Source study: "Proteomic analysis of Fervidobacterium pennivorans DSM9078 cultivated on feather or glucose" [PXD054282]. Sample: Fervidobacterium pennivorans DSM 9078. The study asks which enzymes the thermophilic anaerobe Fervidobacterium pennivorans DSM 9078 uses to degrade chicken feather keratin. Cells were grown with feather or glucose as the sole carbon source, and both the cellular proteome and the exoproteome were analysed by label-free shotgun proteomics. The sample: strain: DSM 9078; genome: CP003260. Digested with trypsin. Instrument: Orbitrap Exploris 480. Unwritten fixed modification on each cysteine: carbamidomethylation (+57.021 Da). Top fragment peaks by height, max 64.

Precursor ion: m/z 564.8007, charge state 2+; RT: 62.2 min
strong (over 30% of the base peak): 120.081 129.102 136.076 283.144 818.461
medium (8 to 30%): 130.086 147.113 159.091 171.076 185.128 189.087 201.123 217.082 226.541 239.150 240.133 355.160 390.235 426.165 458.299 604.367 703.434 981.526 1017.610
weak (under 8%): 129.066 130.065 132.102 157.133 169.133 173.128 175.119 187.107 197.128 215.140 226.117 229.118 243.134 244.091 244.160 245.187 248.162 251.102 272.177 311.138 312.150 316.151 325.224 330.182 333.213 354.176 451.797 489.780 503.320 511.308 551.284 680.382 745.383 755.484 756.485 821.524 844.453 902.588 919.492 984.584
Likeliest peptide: FYDVTLGSVK
Conf.: high, 99%
PTMs: none; Theoretical neutral mass: 1127.5863 Da; Error: +0.5 ppm; Share of listed intensity explained: 63%; Backbone bonds with an ion: 8 of 9; Protein match: ABC-type multidrug transport system, ATPase and permease component (Ferpe_0390, H9UAI7); Stretches of unproven order: S8-V9
Marked peaks: [(120.081, "imm(F)"), (129.102, "y(1)-H2O"), (130.086, "y(1)-NH3"), (136.076, "imm(Y)"), (147.113, "y(1)"), (173.128, "internal-VT-CO"), (187.107, "internal-SV"), (197.128, "internal-TL-H2O"), (201.123, "internal-VT"), (215.140, "internal-TL"), (283.144, "a(2)"), (311.138, "b(2)"), (316.151, "internal-DVT"), (333.213, "y(3)"), (390.235, "y(4)"), (426.165, "b(3)"), (503.320, "y(5)"), (604.367, "y(6)"), (703.434, "y(7)"), (818.461, "y(8)"), (981.526, "y(9)")]